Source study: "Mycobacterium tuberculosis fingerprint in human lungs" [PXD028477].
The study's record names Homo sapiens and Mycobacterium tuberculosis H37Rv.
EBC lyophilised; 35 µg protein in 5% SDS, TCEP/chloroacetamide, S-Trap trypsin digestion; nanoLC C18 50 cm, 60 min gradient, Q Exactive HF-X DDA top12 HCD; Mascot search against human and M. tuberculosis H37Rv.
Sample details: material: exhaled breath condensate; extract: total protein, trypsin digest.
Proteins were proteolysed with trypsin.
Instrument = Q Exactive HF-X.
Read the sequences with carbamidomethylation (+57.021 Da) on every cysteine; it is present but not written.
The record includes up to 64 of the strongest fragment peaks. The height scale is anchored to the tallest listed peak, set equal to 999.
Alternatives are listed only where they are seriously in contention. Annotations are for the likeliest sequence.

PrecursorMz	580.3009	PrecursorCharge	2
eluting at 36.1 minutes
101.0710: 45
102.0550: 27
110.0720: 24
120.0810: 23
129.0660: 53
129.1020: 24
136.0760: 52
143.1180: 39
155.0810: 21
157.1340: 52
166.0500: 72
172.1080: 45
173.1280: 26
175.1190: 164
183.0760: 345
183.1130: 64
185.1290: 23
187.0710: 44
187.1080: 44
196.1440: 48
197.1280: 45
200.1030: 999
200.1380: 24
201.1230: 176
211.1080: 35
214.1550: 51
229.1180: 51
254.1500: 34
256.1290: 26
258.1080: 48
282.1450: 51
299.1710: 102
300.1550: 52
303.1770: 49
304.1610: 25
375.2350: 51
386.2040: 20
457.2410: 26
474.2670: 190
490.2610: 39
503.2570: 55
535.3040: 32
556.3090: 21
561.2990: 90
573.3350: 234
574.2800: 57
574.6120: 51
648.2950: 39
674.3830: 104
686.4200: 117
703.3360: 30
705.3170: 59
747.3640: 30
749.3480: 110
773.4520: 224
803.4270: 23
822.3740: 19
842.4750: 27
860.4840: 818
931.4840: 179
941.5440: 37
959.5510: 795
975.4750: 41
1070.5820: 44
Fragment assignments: 931.48: y9, 201.12: a2, 175.12: y1, 674.38: y6, 561.30: y5, 300.16: b3, 282.15: b3-H2O, 375.24: y3, 229.12: b2, 490.26: y4, 211.11: b2-H2O, 102.06: a1, 457.24: y9-H2O²⁺, 803.43: y7
Suggested sequence: EVAGELADSLR 99%
PTMs: none | Bond coverage: 8 of 10 | Neutral mass: 1158.587 Da | Residues the ladder does not order: E1-V2, S9-L10
Likely interfering peptide: AQVSSIVGLER (2+), giving 200.10: b2, 299.17: b3, 304.16: y2, 386.20: b4, 474.27: y4, 573.34: y5, 686.42: y6, 773.45: y7, 860.48: y8, 959.55: y9